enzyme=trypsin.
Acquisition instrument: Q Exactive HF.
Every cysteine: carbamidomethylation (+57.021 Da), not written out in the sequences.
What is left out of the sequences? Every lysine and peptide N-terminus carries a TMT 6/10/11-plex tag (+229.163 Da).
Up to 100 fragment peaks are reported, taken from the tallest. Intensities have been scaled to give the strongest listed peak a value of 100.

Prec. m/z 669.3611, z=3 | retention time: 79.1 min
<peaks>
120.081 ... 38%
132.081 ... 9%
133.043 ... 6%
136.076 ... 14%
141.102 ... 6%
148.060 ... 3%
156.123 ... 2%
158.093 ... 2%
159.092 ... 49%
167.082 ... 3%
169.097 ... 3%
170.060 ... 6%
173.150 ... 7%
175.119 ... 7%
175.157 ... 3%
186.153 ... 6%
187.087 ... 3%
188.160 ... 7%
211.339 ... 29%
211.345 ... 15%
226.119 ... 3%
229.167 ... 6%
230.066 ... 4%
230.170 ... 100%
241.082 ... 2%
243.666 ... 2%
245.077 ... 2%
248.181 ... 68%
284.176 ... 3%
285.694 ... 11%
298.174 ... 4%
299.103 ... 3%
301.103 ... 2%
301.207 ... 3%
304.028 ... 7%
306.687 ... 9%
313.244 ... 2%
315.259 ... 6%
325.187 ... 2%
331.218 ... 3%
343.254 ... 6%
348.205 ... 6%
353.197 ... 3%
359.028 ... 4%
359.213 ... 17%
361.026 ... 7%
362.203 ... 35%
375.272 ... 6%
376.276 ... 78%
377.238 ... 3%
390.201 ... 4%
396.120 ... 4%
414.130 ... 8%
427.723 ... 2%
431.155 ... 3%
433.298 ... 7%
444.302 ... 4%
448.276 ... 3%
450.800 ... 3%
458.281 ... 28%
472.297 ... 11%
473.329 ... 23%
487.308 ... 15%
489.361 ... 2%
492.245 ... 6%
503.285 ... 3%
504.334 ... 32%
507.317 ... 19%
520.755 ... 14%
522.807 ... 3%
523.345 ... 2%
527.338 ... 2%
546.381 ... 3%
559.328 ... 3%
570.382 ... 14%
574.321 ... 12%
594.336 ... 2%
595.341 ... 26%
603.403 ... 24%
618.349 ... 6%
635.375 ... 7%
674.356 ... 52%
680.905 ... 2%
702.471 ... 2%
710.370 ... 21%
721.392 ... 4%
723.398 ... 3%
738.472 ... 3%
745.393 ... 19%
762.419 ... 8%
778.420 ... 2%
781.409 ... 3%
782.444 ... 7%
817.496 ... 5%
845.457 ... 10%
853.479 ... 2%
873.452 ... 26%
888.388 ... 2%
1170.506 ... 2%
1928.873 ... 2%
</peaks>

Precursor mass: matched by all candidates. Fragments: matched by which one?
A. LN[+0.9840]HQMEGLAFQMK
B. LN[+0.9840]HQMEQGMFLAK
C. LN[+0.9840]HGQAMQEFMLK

Chosen: A (LN[+0.9840]HQMEGLAFQMK). Counting the matched b and y ions gives 14 for A, 9 for B and 6 for C.

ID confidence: 99%
Ions assigned: y1 376.276 | y2 507.317 | y3 635.375 | y4 782.444 | y5 853.479 | b1 343.254 | b2 458.281 | b3 595.341 | b3^2+ 298.174 | b4 723.398 | b4^2+ 362.203 | b5^2+ 427.723 | b6^2+ 492.245 | b7^2+ 520.755 | y3-17 618.349 | b4-18^2+ 353.197 | a1 315.259 | F immonium 120.081 | cleaved tag 230.170